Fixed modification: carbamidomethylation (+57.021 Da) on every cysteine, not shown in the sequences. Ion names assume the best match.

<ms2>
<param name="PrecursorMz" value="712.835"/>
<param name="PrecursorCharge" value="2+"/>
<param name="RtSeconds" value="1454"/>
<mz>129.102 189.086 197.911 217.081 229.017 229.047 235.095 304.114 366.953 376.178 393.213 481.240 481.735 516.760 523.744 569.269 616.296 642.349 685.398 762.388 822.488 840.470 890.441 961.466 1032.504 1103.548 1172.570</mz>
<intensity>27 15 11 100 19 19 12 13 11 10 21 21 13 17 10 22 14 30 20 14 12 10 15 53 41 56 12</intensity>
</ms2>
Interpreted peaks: 217.081 is y2-H2O; 1103.548 is b12; 961.466 is b10; 1032.504 is b11; 481.240 is b10++; 393.213 is b3; 516.760 is b11++; 890.441 is b9; 762.388 is b7; 304.114 is y3-H2O; 1172.570 is b13-H2O; 235.095 is y2
Ranking: {"KYTPSGQAGAAASES": "99%"}
Modified residues: none | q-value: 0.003 | Observed mass: 1423.655 Da | Peptide ends: one end was not made by the enzyme | Stretches of unproven order: K1-T3, P4-Q7, A8-G9, E14-S15

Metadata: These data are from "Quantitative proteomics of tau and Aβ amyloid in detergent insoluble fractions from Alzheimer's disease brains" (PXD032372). Taxonomy: Homo sapiens. Sample conditions: material: frontal cortex; clinical group: Alzheimer's disease. The digestion used Lys-N. The peptide ions were fragmented by HCD; the mass spectrometer was Orbitrap Eclipse.